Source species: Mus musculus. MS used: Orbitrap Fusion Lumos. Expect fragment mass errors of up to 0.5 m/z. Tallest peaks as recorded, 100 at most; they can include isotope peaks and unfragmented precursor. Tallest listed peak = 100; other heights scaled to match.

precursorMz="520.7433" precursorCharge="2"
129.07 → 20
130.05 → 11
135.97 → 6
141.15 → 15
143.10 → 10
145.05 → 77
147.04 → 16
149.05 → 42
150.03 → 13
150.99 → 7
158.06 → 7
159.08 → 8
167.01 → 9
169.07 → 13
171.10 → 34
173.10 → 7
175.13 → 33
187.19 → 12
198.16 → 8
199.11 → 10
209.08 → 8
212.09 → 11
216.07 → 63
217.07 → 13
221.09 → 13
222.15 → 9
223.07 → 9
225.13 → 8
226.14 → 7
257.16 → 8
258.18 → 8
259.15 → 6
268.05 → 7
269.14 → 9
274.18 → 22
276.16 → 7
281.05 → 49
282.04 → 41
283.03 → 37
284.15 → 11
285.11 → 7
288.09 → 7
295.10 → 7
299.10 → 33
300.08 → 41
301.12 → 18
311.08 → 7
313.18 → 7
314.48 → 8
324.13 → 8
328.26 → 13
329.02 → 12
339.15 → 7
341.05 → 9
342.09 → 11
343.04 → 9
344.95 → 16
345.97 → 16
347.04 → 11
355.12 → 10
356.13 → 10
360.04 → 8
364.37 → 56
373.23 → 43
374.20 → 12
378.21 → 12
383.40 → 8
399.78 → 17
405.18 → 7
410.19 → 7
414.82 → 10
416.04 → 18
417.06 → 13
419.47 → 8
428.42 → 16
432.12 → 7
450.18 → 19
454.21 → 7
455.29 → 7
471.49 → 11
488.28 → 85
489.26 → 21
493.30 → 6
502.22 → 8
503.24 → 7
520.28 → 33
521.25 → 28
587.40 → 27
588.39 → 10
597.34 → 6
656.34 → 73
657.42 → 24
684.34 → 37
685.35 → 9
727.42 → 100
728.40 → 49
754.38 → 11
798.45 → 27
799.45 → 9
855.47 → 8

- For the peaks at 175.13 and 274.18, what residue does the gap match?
  Gap 99.05: valine (V), residue mass 99.07.

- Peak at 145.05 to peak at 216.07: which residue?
  The spacing of 71.02 matches alanine (A), whose residue mass is 71.04.

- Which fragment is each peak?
  175.13: y1 +R | 274.18: y2 +V | 373.23: y3 +V | 488.28: y4 +D | 587.40: y5 +V | 754.38: y6 +S(ph) | 145.05: b2 +SG | 216.07: b3 +A | 454.21: b5 +AS(ph) | 158.06: y1-NH3 | 257.16: y2-NH3 | 656.34: y6-H3PO4 | 727.42: y7-H3PO4 | 364.37: y7-H3PO4²⁺ | 798.45: y8-H3PO4 | 855.47: y9-H3PO4 | 198.16: b3-H2O | 269.14: b4-H2O | 455.29: b6-H3PO4 | 374.20: y3+i | 489.26: y4+i | 588.39: y5+i | 657.42: y6-H3PO4+i | 728.40: y7-H3PO4+i | 799.45: y8-H3PO4+i

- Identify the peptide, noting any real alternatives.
  SGAAS(ph)VDVVR
Posterior probability: 0.99
Not ruled out: none

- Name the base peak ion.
  mz=727.42; ion=y7-H3PO4; description=the last 7 residues (ASVDVVR), charge 1+ after loss of phosphoric acid

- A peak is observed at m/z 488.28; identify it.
  The ion y4 gives the peak at m/z 488.28; it corresponds to the last 4 residues (DVVR), charge 1+.